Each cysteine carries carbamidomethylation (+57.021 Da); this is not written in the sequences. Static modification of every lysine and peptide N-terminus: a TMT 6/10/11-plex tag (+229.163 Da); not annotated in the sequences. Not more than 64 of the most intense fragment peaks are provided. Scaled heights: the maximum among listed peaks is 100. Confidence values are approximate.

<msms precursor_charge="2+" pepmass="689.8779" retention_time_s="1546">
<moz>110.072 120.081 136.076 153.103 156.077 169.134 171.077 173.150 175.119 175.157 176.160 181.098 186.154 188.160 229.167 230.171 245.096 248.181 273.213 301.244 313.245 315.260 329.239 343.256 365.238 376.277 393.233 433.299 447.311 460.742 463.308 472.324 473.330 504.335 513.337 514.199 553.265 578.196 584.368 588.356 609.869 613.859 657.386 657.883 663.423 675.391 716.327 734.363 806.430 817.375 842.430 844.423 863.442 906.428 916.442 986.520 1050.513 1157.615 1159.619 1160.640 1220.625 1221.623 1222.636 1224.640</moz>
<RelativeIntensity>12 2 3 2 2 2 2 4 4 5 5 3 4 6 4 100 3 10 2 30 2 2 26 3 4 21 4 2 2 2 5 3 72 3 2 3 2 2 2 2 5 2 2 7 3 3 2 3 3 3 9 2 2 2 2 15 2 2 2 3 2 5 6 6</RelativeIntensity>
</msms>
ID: YCYTVSK (good)
Theoretical neutral mass: 1377.7368 Da
Error: +3.2 ppm
Cleavages seen: 6 of 6
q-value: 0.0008
Taxon: Homo sapiens
Measured neutral mass: 1377.741 Da
Order not fixed by the main ion series: none
Peak assignments: 230.17 whole tag; 376.28 y(1); 986.52 y(6); 463.31 y(2); 393.23 b(1); 365.24 a(1); 817.38 b(4); 136.08 Y immonium; 663.42 y(4); 553.27 b(2); 716.33 b(3); 916.44 b(5)

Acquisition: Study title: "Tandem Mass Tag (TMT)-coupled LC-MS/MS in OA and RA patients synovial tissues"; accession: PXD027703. The biological source of the sample is Homo sapiens. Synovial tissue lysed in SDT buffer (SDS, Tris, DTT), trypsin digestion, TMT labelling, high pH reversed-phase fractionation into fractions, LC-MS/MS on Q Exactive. Sample details: run type: fraction series; material: synovial tissue; mixed groups: rheumatoid arthritis pools and osteoarthritis pools; extract: high pH reversed-phase peptide fraction. The proteins were cleaved with trypsin. Note that the data were acquired on Q Exactive with HCD fragmentation.